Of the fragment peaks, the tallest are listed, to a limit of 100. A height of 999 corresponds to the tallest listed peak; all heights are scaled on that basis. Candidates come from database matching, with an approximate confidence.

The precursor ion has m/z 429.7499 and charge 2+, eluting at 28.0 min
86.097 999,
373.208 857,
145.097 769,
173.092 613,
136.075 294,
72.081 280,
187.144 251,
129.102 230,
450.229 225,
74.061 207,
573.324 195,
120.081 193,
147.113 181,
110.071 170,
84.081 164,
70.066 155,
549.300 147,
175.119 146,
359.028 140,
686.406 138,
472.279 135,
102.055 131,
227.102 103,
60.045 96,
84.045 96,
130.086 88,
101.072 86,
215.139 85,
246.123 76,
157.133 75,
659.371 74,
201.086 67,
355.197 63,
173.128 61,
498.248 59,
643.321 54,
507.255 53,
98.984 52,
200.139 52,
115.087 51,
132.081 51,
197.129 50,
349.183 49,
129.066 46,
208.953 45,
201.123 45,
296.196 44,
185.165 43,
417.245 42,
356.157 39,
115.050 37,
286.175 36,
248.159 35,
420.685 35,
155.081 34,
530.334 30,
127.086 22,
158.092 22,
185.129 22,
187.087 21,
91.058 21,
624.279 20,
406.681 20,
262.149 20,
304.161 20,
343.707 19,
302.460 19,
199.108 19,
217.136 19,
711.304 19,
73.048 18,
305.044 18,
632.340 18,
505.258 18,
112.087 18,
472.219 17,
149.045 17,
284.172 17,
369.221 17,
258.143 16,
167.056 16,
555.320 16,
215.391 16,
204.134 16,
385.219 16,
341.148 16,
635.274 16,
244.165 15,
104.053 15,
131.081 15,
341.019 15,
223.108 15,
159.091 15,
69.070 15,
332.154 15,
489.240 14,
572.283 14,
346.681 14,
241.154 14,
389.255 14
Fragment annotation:
  147.113 y1
  373.208 y3
  472.279 y4
  573.324 y5
  686.406 y6
  343.707 y6²⁺
  173.092 b2
  286.175 b3
  129.102 y1-H2O
  130.086 y1-NH3
  258.143 y2-H2O
  355.197 y3-H2O
  155.081 b2-H2O
  74.061 a1
  145.097 a2
  157.133 internal AI-CO
  173.128 internal TV-CO
  185.129 internal AI
  187.144 internal IT-CO
  197.129 internal VP
  199.108 internal PE-CO
  201.123 internal TV
  215.139 internal IT
  227.102 internal PE
  70.066 imm. P
  72.081 imm. V
  84.045 imm. E-H2O
  84.081 imm. K-NH3
  86.097 imm. L/I
  102.055 imm. E
Match: TAITVPEK
How sure: almost certain, 99%
Modifications: none
Formula: C38H67N9O13
Calculated mass: 857.4858 Da
Explained intensity: 66%
Bond coverage: 5 of 7
Residues the ladder does not order: T1-A2, P6-E7

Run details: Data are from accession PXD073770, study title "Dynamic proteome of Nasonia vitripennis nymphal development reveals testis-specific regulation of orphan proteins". The sample was sourced from Nasonia vitripennis. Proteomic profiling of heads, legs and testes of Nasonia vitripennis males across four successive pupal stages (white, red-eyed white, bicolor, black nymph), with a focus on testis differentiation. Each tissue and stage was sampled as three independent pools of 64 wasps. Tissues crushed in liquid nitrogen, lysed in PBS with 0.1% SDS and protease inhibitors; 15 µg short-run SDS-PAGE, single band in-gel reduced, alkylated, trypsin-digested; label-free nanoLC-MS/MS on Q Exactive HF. The enzyme used for digestion was trypsin. Data were collected on Q Exactive HF.